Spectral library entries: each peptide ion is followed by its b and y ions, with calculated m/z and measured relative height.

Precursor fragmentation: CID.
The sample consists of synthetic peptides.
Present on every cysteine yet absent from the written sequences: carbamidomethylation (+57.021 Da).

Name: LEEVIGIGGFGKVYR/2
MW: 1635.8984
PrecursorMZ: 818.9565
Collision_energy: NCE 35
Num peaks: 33
243.134 6 b2
338.182 5 y2
372.177 14 b3
437.251 6 y3
442.243 1 y8 2+
471.245 19 b4
527.296 5 y10 2+
565.346 5 y4
583.838 14 y11 2+
600.835 1 b12 2+
622.367 13 y5
633.372 14 y12 2+
641.350 14 b6
650.369 1 b13 2+
697.893 27 y13 2+
731.901 1 b14 2+
754.435 11 b7
762.414 5 y14 2+
769.436 5 y6
811.456 1 b8
826.457 15 y7
868.477 1 b9
883.478 100 y8
996.562 20 y9
1015.546 3 b10
1053.584 93 y10
1072.567 1 b11
1166.668 41 y11
1200.662 2 b12
1265.736 5 y12
1299.731 3 b13
1394.779 3 y13
1462.794 4 b14

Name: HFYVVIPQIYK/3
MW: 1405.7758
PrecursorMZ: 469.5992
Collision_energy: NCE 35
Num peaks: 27
147.113 1 y1
212.134 1 y3 2+
274.137 1 b4 2+
276.163 1 y4 2+
285.135 1 b2
310.176 1 y2
323.671 9 b5 2+
324.689 48 y5 2+
380.213 59 b6 2+
381.231 13 y6 2+
423.260 1 y3
428.739 1 b7 2+
430.766 2 y7 2+
448.198 1 b3
480.300 1 y8 2+
492.769 1 b8 2+
547.266 12 b4
549.311 3 b9 2+
551.319 1 y4
630.842 2 b10 2+
646.335 72 b5
648.372 100 y5
759.419 16 b6
761.456 12 y6
860.524 1 y7
984.530 1 b8
1097.614 1 b9

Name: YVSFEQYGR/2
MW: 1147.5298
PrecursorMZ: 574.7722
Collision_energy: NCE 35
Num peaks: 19
175.119 1 y1
232.140 2 y2
263.139 20 b2
326.656 1 y5 2+
350.171 4 b3
395.204 5 y3
400.190 1 y6 2+
443.706 5 y7 2+
493.241 1 y8 2+
497.239 1 b4
523.262 7 y4
626.282 3 b5
652.305 12 y5
754.341 2 b6
799.373 10 y6
886.405 100 y7
917.404 2 b7
974.425 1 b8
985.474 1 y8

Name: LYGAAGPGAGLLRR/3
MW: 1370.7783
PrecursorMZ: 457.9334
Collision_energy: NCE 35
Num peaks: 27
166.114 1 y2 2+
175.119 1 y1
277.155 9 b2
279.198 1 y4 2+
307.708 1 y5 2+
331.220 1 y2
334.176 1 b3
343.227 1 y6 2+
405.213 2 b4
420.264 3 y8 2+
444.304 1 y3
448.775 6 y9 2+
476.250 1 b5
484.293 9 y10 2+
519.812 3 y11 2+
533.272 1 b6
548.323 100 y12 2+
557.388 1 y4
599.341 1 b13 2+
614.410 1 y5
629.854 14 y13 2+
630.325 7 b7
685.447 1 y6
687.346 1 b8
742.468 1 y7
758.383 1 b9
815.405 1 b10

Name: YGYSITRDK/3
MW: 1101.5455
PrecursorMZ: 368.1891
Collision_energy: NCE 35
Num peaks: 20
147.113 4 y1
209.624 1 y3 2+
221.092 10 b2
260.148 1 y4 2+
262.140 1 y2
316.690 2 y5 2+
360.206 25 y6 2+
384.155 1 b3
418.241 1 y3
421.214 1 b7 2+
441.738 59 y7 2+
470.248 100 y8 2+
471.187 44 b4
478.727 5 b8 2+
519.289 3 y4
584.271 1 b5
632.373 1 y5
685.319 1 b6
719.405 1 y6
841.420 1 b7

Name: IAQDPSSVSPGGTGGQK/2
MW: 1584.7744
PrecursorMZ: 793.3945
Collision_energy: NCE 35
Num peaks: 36
275.171 1 y2
313.187 4 b3
332.193 2 y3
351.182 1 y8 2+
389.214 5 y4
428.214 27 b4
444.233 1 y10 2+
490.262 4 y5
525.267 1 b5
531.265 1 y12 2+
547.283 8 y6
579.791 11 y13 2+
604.305 31 y7
612.299 5 b6
637.305 3 y14 2+
699.331 8 b7
701.334 100 y15 2+
701.358 100 y8
736.852 7 y16 2+
788.390 9 y9
798.399 1 b8
885.431 31 b9
887.458 15 y10
974.490 11 y11
982.484 1 b10
1039.505 2 b11
1061.522 6 y12
1096.527 1 b12
1158.575 87 y13
1197.575 3 b13
1254.596 1 b14
1273.602 20 y14
1311.618 1 b15
1401.661 1 y15
1439.676 2 b16
1472.698 1 y16

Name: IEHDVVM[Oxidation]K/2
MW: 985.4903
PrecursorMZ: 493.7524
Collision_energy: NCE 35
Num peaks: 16
147.113 6 y1
243.134 12 b2
248.114 1 b4 2+
294.148 9 y2
304.160 8 y5 2+
347.182 1 b6 2+
372.689 100 y6 2+
380.193 16 b3
393.217 9 y3
437.210 23 y7 2+
594.288 4 b5
607.312 22 y5
693.357 9 b6
744.371 38 y6
840.392 26 b7
873.413 4 y7

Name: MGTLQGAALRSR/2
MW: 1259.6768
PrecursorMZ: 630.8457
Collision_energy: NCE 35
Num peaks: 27
189.069 2 b2
262.151 16 y2
290.117 29 b3
337.209 2 y6 2+
365.720 8 y7 2+
403.201 10 b4
418.252 10 y3
429.749 16 y8 2+
486.291 24 y9 2+
500.274 5 b10 2+
531.260 100 b5
536.815 19 y10 2+
543.790 5 b11 2+
565.325 15 y11 2+
588.281 6 b6
602.373 24 y5
659.318 1 b7
673.410 8 y6
730.355 37 b8
730.432 37 y7
843.439 5 b9
858.490 20 y8
971.574 6 y9
999.540 19 b10
1072.622 1 y10
1086.572 26 b11
1129.644 2 y11

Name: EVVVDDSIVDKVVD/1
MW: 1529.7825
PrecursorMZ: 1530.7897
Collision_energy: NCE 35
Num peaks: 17
575.304 3 y5
657.309 1 b6
674.372 3 y6
744.341 4 b7
787.456 1 y7
857.425 12 b8
874.488 12 y8
956.494 10 b9
989.515 5 y9
1071.520 12 b10
1104.542 3 y10
1199.615 7 b11
1203.610 3 y11
1298.684 100 b12
1302.679 4 y12
1397.752 64 b13
1401.747 3 y13

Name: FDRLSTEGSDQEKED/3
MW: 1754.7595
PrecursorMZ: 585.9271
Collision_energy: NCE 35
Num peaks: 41
196.095 1 y3 2+
260.616 1 y4 2+
263.087 5 y2
263.103 5 b2
266.648 1 b4 2+
310.164 2 b5 2+
324.645 2 y5 2+
360.687 1 b6 2+
382.159 7 y6 2+
391.182 14 y3
419.204 2 b3
425.209 14 b7 2+
425.675 14 y7 2+
453.719 10 b8 2+
454.186 18 y8 2+
497.235 15 b9 2+
520.225 33 y4
532.288 10 b4
554.749 35 b10 2+
569.231 32 y10 2+
612.747 2 y11 2+
618.778 9 b11 2+
619.320 10 b5
648.284 11 y5
669.289 3 y12 2+
683.299 25 b12 2+
720.367 6 b6
747.339 52 y13 2+
747.347 52 b13 2+
763.310 13 y6
811.868 100 b14 2+
849.410 14 b7
850.342 15 y7
906.432 6 b8
907.364 13 y8
993.464 4 b9
1036.406 1 y9
1108.491 2 b10
1137.454 1 y10
1236.549 1 b11
1365.592 1 b12